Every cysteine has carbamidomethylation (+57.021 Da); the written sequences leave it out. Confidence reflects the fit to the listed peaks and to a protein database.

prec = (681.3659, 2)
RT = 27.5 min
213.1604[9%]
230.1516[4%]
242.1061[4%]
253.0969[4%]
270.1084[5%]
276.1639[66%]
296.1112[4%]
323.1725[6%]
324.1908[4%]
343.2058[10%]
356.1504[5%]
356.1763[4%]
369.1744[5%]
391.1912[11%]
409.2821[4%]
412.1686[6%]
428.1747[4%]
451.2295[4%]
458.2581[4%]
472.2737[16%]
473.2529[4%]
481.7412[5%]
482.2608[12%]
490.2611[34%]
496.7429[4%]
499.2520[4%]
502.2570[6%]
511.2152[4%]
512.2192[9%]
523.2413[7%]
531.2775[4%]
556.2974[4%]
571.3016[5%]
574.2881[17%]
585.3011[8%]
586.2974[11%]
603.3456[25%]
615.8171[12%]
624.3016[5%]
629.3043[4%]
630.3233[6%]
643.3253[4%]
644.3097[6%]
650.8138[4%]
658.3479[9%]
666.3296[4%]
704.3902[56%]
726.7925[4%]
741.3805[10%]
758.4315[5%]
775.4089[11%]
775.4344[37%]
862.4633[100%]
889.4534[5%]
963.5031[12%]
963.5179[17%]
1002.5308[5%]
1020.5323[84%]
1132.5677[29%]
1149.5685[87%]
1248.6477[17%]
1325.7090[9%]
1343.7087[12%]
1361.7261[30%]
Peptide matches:
#1 LVEGTSATIVDTR | 99%
Monoisotopic mass: 1360.7198 Da
Explained intensity: 72%
Protein match: Probable nicotinate-nucleotide pyrophosphorylase [carboxylating] (CCNA_03009, A0A0H3CB69)
Protein positions: 125-137
Species: Caulobacter vibrioides
Stretches of unproven order: T12-R13
Interpreted peaks: {"b2": 213.1604, "y2": 276.1639, "b3-H2O": 324.1908, "y3": 391.1912, "y9-H2O^2+": 473.2529, "y9^2+": 482.2608, "y4": 490.2611, "y10-NH3^2+": 502.2570, "y5": 603.3456, "y12-H2O^2+": 615.8171, "b7": 658.3479, "y6": 704.3902, "b8-H2O": 741.3805, "y7": 775.4344, "y8": 862.4633, "y9": 963.5179, "y10-H2O": 1002.5308, "y10": 1020.5323, "y11-NH3": 1132.5677, "y11": 1149.5685, "y12": 1248.6477, "prec": 1361.7261}

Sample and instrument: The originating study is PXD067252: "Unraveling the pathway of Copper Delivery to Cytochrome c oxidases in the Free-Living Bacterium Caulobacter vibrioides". Taxonomy: Caulobacter vibrioides NA1000. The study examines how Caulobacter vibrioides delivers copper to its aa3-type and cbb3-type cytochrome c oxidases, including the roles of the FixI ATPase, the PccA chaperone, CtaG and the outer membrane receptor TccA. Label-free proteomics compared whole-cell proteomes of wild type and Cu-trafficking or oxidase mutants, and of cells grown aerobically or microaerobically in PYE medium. Sample conditions: strain: NA1000; material: whole cells. Proteolytic enzyme: trypsin. Spectra from timsTOF Pro.